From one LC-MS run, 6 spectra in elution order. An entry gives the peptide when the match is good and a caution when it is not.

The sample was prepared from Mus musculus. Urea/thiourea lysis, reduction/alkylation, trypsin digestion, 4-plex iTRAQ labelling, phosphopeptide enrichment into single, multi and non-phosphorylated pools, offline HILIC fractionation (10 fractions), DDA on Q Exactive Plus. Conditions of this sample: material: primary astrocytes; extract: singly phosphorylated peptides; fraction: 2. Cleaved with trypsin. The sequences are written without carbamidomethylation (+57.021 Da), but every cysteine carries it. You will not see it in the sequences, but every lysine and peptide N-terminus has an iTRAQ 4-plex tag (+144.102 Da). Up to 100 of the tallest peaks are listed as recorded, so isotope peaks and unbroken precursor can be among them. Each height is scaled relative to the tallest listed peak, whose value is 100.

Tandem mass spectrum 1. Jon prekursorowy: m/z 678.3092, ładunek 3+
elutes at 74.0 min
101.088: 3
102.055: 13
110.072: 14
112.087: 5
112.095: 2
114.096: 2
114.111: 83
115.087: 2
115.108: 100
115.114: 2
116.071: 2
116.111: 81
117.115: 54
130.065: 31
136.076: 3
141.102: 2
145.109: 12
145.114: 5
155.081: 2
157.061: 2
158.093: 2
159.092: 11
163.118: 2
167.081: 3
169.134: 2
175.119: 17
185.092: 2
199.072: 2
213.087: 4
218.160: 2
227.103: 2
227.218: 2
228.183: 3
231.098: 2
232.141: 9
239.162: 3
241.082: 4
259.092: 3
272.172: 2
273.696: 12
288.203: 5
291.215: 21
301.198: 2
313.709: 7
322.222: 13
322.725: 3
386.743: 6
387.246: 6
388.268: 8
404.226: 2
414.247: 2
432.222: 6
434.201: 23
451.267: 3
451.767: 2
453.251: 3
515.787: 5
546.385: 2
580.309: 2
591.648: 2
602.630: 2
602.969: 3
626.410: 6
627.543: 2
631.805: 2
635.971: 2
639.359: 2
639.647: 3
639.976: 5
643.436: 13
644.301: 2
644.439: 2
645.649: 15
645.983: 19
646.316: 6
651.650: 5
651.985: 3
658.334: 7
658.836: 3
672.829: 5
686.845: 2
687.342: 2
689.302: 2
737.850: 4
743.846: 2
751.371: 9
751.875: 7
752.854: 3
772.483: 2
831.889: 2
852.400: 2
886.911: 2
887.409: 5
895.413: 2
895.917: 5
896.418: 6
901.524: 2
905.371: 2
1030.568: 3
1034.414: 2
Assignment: SSDWS[Phospho]SEEEEPVRK, 70% or SSDWSS[Phospho]EEEEPVRK, 30%
Fragment assignments for the leading candidate: 102.055 [immonium E] | 112.087 [immonium R-NH3] | 114.111 [reporter] | 115.108 [reporter] | 115.114 [reporter] | 116.111 [reporter] | 117.115 [reporter] | 145.109 [cleaved tag] | 159.092 [immonium W] | 232.141 [b1] | 273.696 [y3++] | 291.215 [y1] | 313.709 [y4-NH3++] | 322.222 [y4++] | 322.725 [y4++ isotope] | 386.743 [y5++] | 387.246 [y5++ isotope] | 434.201 [b3] | 451.267 [y6++] | 451.767 [y6++ isotope] | 515.787 [y7++] | 546.385 [y3] | 580.309 [y8++] | 626.410 [y4-NH3] | 643.436 [y4] | 644.439 [y4 isotope] | 645.649 [precursor-H3PO4+++] | 645.983 [precursor-H3PO4+++ isotope] | 646.316 [precursor-H3PO4+++ 2nd isotope] | 658.334 [y10-H3PO4++] | 658.836 [y10-H3PO4++ isotope] | 689.302 [b5-H3PO4] | 751.371 [y11-H3PO4++] | 751.875 [y11-H3PO4++ isotope] | 772.483 [y5] | 852.400 [y13-H3PO4++] | 901.524 [y6] | 905.371 [b7-H3PO4] | 1030.568 [y7] | 1034.414 [b8-H3PO4]

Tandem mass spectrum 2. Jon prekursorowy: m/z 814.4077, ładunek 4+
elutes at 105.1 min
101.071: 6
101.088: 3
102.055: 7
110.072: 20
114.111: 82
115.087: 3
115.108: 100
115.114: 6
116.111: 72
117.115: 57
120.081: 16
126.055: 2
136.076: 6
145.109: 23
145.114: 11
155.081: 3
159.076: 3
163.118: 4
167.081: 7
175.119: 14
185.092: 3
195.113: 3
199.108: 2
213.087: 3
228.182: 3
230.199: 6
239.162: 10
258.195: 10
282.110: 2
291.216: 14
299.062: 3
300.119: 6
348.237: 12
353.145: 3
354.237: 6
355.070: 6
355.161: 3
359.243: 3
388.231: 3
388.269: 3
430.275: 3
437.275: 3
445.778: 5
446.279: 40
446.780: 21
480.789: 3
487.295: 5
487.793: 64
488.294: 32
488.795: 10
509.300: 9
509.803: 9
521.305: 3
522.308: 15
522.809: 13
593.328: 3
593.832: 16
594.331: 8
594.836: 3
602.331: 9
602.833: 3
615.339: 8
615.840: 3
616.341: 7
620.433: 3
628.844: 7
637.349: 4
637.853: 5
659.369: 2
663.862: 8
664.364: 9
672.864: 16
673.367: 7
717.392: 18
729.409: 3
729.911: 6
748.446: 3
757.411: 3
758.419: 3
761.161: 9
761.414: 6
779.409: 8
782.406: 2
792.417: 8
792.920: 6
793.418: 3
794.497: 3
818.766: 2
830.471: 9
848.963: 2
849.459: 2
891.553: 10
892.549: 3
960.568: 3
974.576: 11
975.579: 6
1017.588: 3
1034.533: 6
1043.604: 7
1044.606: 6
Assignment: ITVEKDPDSALGIS[Phospho]DGETS[Phospho]PSSKGK, 55% or ITVEKDPDSALGISDGET[Phospho]S[Phospho]PSSKGK, 45%
Fragment assignments for the leading candidate: 102.055 [immonium E] | 114.111 [reporter] | 115.108 [reporter] | 115.114 [reporter] | 116.111 [reporter] | 117.115 [reporter] | 145.109 [cleaved tag] | 159.076 [int SA] | 167.081 [int PS-H2O] | 185.092 [int PS] | 213.087 [int DP] | 230.199 [a1] | 258.195 [b1] | 282.110 [int PDS-H2O] | 291.216 [y1] | 300.119 [int PDS] | 348.237 [y2] | 354.237 [y4++] | 359.243 [b2] | 388.231 [int KD] | 430.275 [b5++] | 437.275 [y6-H2O++] | 446.279 [y6++] | 446.780 [y6++ isotope] | 480.789 [y7-H3PO4++] | 487.793 [b6++] | 488.294 [b6++ isotope] | 488.795 [b6++ 2nd isotope] | 593.832 [b8++] | 594.331 [b8++ isotope] | 594.836 [b8++ 2nd isotope] | 616.341 [int VEKD] | 620.433 [y3] | 637.349 [b9++] | 637.853 [b9++ isotope] | 663.862 [b10-H2O++] | 664.364 [b10-H2O++ isotope] | 672.864 [b10++] | 673.367 [b10++ isotope] | 729.409 [b11++] | 794.497 [y5] | 891.553 [y6] | 892.549 [y6 isotope] | 960.568 [y7-H3PO4] | 974.576 [b6] | 975.579 [b6 isotope]

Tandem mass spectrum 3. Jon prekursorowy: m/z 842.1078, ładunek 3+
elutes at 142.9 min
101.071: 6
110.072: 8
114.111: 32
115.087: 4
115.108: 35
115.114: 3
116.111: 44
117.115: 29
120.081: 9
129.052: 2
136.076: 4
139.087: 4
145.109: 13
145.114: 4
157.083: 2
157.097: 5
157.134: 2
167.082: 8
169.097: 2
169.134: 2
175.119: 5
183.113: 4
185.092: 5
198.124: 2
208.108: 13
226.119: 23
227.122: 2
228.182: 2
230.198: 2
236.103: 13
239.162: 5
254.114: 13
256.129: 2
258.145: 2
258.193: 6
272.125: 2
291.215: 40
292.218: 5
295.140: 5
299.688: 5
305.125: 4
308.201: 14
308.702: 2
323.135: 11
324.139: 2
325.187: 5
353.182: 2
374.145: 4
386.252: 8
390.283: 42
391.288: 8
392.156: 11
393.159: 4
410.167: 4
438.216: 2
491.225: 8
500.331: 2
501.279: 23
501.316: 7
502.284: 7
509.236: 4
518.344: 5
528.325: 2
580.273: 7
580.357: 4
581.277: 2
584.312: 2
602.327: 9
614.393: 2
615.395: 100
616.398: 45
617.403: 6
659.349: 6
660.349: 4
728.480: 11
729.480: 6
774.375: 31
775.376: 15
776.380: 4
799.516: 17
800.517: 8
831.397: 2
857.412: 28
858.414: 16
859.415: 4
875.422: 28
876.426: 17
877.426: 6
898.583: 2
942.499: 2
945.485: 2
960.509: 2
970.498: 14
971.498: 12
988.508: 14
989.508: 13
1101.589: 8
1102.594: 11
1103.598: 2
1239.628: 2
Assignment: IQDTGDTILSS[Phospho]PSSVALPQVK, 60% or IQDTGDTILS[Phospho]SPSSVALPQVK, 15% or IQDTGDTILSSPSS[Phospho]VALPQVK, 10% or IQDTGDTILSSPS[Phospho]SVALPQVK, 10%
Fragment assignments for the leading candidate: 101.071 [immonium Q] | 114.111 [reporter] | 115.108 [reporter] | 115.114 [reporter] | 116.111 [reporter] | 117.115 [reporter] | 145.109 [cleaved tag] | 157.097 [int PS-CO] | 167.082 [int PS-H2O] | 185.092 [int PS] | 198.124 [int PQ-CO] | 226.119 [int PQ] | 227.122 [int PQ isotope] | 230.198 [a1] | 254.114 [int PSS-H2O] | 258.145 [int SVA] | 258.193 [b1] | 272.125 [int PSS] | 291.215 [y1] | 292.218 [y1 isotope] | 299.688 [y4-NH3++] | 308.201 [y4++] | 308.702 [y4++ isotope] | 325.187 [int PQV] | 386.252 [b2] | 390.283 [y2] | 391.288 [y2 isotope] | 500.331 [y3-H2O] | 501.279 [b3] | 501.316 [y3-NH3] | 502.284 [b3 isotope] | 518.344 [y3] | 584.312 [b4-H2O] | 602.327 [b4] | 615.395 [y4] | 616.398 [y4 isotope] | 617.403 [y4 2nd isotope] | 659.349 [b5] | 660.349 [b5 isotope] | 728.480 [y5] | 729.480 [y5 isotope] | 774.375 [b6] | 775.376 [b6 isotope] | 776.380 [b6 2nd isotope] | 799.516 [y6] | 800.517 [y6 isotope] | 857.412 [b7-H2O] | 858.414 [b7-H2O isotope] | 859.415 [b7-H2O 2nd isotope] | 875.422 [b7] | 876.426 [b7 isotope] | 877.426 [b7 2nd isotope] | 898.583 [y7] | 960.509 [a8] | 970.498 [b8-H2O] | 971.498 [b8-H2O isotope] | 988.508 [b8] | 989.508 [b8 isotope] | 1101.589 [b9] | 1102.594 [b9 isotope] | 1103.598 [b9 2nd isotope]

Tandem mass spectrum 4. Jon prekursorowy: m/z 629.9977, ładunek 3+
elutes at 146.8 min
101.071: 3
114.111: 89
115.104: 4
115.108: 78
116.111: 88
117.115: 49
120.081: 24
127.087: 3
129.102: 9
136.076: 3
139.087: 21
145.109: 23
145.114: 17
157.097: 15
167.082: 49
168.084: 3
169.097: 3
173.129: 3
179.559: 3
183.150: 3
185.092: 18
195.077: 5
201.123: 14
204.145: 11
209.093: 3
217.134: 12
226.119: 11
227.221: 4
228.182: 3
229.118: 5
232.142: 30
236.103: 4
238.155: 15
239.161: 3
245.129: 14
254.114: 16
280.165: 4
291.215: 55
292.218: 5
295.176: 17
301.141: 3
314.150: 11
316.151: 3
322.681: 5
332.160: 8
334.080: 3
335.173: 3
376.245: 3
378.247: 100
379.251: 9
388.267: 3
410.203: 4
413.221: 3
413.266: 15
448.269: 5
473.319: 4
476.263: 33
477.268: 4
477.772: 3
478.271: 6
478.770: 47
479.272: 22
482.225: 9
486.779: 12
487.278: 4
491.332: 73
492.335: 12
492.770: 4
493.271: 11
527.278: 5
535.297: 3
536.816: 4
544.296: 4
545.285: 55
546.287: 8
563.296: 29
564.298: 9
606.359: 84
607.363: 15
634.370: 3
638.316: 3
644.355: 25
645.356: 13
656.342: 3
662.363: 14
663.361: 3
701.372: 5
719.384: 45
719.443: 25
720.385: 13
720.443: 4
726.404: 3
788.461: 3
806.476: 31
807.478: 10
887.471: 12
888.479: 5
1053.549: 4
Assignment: SPFSVGVS[Phospho]PSLDLSK, 99%
Fragment assignments: 114.111 [reporter] | 115.104 [reporter] | 115.108 [reporter] | 116.111 [reporter] | 117.115 [reporter] | 120.081 [immonium F] | 129.102 [int VG-CO] | 145.109 [cleaved tag] | 157.097 [int VG] | 167.082 [int PS-H2O] | 168.084 [int PS-H2O isotope] | 173.129 [int SL-CO] | 185.092 [int PS] | 201.123 [int SL] | 204.145 [a1] | 217.134 [int PF-CO] | 229.118 [int LD] | 232.142 [b1] | 245.129 [int PF] | 291.215 [y1] | 292.218 [y1 isotope] | 314.150 [int PFS-H2O] | 316.151 [int SLD] | 332.160 [int PFS] | 378.247 [y2] | 379.251 [y2 isotope] | 448.269 [a3] | 473.319 [y3-H2O] | 476.263 [b3] | 477.268 [b3 isotope] | 486.779 [y8-H3PO4++] | 487.278 [y8-H3PO4++ isotope] | 491.332 [y3] | 492.335 [y3 isotope] | 535.297 [a4] | 545.285 [b4-H2O] | 546.287 [b4-H2O isotope] | 563.296 [b4] | 564.298 [b4 isotope] | 606.359 [y4] | 607.363 [y4 isotope] | 634.370 [a5] | 644.355 [b5-H2O] | 645.356 [b5-H2O isotope] | 662.363 [b5] | 663.361 [b5 isotope] | 701.372 [b6-H2O] | 719.384 [b6] | 719.443 [y5] | 720.385 [b6 isotope] | 720.443 [y5 isotope] | 788.461 [y6-H2O] | 806.476 [y6] | 807.478 [y6 isotope] | 887.471 [b8-H3PO4] | 888.479 [b8-H3PO4 isotope]

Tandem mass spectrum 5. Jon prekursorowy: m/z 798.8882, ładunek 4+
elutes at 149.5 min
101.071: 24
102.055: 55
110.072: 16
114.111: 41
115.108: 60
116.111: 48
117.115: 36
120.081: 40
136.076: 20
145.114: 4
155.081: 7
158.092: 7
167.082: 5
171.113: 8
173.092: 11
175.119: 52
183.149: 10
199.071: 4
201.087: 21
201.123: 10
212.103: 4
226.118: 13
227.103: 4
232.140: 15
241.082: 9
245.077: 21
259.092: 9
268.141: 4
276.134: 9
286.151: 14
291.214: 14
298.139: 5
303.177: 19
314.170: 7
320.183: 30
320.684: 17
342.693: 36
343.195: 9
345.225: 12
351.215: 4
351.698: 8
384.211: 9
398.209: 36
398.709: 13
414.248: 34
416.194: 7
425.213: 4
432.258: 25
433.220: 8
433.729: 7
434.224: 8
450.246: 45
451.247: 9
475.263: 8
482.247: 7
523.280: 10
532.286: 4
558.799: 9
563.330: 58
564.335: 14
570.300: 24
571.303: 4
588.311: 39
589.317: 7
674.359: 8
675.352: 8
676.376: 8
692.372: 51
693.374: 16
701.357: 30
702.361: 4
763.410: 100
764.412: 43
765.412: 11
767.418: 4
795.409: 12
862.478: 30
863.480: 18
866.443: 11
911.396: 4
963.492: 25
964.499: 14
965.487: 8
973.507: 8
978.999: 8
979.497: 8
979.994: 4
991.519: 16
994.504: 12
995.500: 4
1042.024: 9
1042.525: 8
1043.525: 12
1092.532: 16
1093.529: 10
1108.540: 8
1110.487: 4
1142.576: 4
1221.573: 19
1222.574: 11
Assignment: SLSSS[Phospho]PQAQPPRPAELSDEEVAELFQR, 65% or SLSS[Phospho]SPQAQPPRPAELSDEEVAELFQR, 30%
Fragment assignments for the leading candidate: 101.071 [immonium Q] | 102.055 [immonium E] | 114.111 [reporter] | 115.108 [reporter] | 116.111 [reporter] | 117.115 [reporter] | 120.081 [immonium F] | 158.092 [y1-NH3] | 171.113 [int VA] | 173.092 [int AE-CO] | 175.119 [y1] | 201.087 [int AE] | 201.123 [int LS] | 226.118 [int PQ] | 232.140 [b1] | 241.082 [int EE-H2O] | 245.077 [int DE] | 259.092 [int EE] | 276.134 [int FQ] | 286.151 [y2-NH3] | 298.139 [int PAE] | 303.177 [y2] | 314.170 [int AEL] | 345.225 [b2] | 351.215 [int PPR] | 414.248 [b3-H2O] | 425.213 [int PQAQ] | 432.258 [b3] | 433.220 [y3-NH3] | 450.246 [y3] | 451.247 [y3 isotope] | 563.330 [y4] | 564.335 [y4 isotope] | 588.311 [b5-H3PO4] | 589.317 [b5-H3PO4 isotope] | 674.359 [y5-H2O] | 675.352 [y5-NH3] | 692.372 [y5] | 693.374 [y5 isotope] | 763.410 [y6] | 764.412 [y6 isotope] | 765.412 [y6 2nd isotope] | 862.478 [y7] | 863.480 [y7 isotope] | 911.396 [b7] | 973.507 [y8-H2O] | 991.519 [y8] | 1042.024 [y18++] | 1042.525 [y18++ isotope] | 1110.487 [b9]

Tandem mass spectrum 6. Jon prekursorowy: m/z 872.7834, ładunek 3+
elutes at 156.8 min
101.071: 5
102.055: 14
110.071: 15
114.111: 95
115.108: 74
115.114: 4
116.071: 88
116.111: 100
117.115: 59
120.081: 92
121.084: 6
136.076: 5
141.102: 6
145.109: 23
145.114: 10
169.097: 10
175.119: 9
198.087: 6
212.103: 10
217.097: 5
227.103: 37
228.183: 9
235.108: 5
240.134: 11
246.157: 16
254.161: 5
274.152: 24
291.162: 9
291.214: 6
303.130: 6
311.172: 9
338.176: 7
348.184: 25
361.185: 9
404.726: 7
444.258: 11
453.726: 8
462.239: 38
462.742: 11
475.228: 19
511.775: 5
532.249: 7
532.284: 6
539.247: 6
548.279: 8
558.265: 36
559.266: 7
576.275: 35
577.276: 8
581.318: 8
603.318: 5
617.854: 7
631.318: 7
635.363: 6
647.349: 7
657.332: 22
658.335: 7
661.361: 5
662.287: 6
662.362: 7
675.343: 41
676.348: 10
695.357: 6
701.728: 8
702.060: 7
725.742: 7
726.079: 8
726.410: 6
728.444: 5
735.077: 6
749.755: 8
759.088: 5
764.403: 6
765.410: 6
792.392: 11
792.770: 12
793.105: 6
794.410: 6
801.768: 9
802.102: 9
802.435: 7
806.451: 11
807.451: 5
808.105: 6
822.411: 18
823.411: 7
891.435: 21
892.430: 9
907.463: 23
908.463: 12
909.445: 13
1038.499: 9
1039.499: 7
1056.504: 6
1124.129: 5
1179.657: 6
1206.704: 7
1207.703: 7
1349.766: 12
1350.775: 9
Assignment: ESNTVFSFLGLKPRPAS[Phospho]TAEP, 65% or ESNTVFSFLGLKPRPAST[Phospho]AEP, 35%
Fragment assignments for the leading candidate: 102.055 [immonium E] | 114.111 [reporter] | 115.108 [reporter] | 115.114 [reporter] | 116.111 [reporter] | 117.115 [reporter] | 120.081 [immonium F] | 121.084 [immonium F isotope] | 141.102 [int PA-CO] | 145.109 [cleaved tag] | 169.097 [int PA] | 217.097 [int FS-H2O] | 227.103 [y2-H2O] | 235.108 [int FS] | 246.157 [a1] | 254.161 [int PR] | 274.152 [b1] | 303.130 [int SNT] | 361.185 [b2] | 475.228 [b3] | 548.279 [a4] | 558.265 [b4-H2O] | 559.266 [b4-H2O isotope] | 576.275 [b4] | 577.276 [b4 isotope] | 647.349 [a5] | 657.332 [b5-H2O] | 658.335 [b5-H2O isotope] | 675.343 [b5] | 676.348 [b5 isotope] | 806.451 [b12++] | 822.411 [b6] | 823.411 [b6 isotope] | 891.435 [b7-H2O] | 892.430 [b7-H2O isotope] | 907.463 [y9-H3PO4] | 908.463 [y9-H3PO4 isotope] | 909.445 [b7] | 1038.499 [b8-H2O] | 1039.499 [b8-H2O isotope] | 1056.504 [b8] | 1179.657 [y10-H3PO4] | 1349.766 [y12-H3PO4] | 1350.775 [y12-H3PO4 isotope]